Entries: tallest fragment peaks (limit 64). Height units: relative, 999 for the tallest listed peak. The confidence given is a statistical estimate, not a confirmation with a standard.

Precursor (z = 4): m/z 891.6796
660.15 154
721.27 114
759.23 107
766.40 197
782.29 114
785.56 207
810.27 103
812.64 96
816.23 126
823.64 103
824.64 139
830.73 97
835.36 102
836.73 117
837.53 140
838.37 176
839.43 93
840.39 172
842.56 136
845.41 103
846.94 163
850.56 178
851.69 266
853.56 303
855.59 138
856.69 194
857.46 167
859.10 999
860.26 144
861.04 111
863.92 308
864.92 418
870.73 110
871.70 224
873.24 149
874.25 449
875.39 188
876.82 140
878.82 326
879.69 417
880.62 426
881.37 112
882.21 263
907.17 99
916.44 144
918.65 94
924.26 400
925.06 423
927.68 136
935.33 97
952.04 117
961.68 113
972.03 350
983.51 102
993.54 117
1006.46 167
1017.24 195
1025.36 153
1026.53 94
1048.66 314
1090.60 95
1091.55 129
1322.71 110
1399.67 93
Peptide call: AASAIESFALEQLEANAAPPEVSELTSADVM(ox)EEK 60%
Measured neutral mass: 3562.689 Da
Peak assignments: 766.40 [y6]; 837.53 [y7]; 924.26 [y8]; 1025.36 [y9]; 1017.24 [y19^2+]; 961.68 [b10]; 1090.60 [b11]; 859.10 [b17^2+]; 1399.67 [b28^2+]; 1026.53 [y9 iso1]

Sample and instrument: Digestion enzyme: trypsin. MS/MS fragmentation: CID. Expect fragment mass errors of up to 0.5 m/z.